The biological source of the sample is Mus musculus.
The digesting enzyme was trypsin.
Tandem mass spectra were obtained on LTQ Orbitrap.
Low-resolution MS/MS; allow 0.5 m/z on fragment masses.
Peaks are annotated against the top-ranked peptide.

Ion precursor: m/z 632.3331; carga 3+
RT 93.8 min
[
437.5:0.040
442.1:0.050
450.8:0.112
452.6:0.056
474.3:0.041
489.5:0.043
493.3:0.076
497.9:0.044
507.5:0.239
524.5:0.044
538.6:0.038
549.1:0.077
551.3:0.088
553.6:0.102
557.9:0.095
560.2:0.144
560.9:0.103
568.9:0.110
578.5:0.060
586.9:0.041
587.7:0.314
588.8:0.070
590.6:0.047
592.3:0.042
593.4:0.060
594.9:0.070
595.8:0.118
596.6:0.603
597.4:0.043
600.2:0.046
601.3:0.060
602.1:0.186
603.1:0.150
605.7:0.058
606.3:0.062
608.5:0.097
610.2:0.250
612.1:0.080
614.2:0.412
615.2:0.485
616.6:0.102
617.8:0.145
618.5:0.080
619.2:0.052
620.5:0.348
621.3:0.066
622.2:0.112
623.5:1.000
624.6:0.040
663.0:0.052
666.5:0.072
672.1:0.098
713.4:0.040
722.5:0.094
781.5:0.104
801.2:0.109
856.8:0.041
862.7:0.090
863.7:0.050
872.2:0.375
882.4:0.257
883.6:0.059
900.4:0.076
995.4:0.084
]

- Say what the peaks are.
  553.6 -> y5; 666.5 -> y6; 781.5 -> y7; 882.4 -> y8; 612.1 -> y11^2; 801.2 -> b7; 900.4 -> b8; 450.8 -> b8^2; 507.5 -> b9^2; 557.9 -> b10^2; 615.2 -> b11^2; 672.1 -> b12^2; 722.5 -> b13^2; 872.2 -> b16^2; 995.4 -> y9 or b9-H2O; 883.6 -> y8 13C

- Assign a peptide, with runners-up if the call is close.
  1. TAHSFEQVLTDITDAIK(+6) 99%

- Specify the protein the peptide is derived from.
  Serine/threonine-protein kinase DCLK1 (Dclk1, Q9JLM8), residues 209 to 225.

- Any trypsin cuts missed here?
  No, none.

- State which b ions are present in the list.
  b7, b8, b9, b10, b11, b12, b13 and b16.

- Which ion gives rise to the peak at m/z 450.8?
  The peak at m/z 450.8 belongs to b8^2, i.e. the first 8 residues (TAHSFEQV), charge 2+.